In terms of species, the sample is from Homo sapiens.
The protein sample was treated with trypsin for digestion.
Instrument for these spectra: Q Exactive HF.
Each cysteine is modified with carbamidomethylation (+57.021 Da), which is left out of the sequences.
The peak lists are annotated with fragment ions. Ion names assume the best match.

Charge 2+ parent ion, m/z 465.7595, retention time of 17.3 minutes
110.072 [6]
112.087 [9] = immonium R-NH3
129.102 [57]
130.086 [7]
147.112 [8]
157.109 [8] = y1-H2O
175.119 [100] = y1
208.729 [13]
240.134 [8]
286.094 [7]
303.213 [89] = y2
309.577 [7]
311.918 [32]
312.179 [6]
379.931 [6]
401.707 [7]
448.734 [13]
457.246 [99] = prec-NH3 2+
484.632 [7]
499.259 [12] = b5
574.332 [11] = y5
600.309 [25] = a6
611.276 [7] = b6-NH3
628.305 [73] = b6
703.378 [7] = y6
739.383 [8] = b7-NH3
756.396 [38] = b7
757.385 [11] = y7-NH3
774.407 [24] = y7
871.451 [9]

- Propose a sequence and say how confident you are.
  RAEAAEKR
Assignment confidence: 0.99

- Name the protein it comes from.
  Caldesmon (CALD1, Q05682), residues 612 to 619.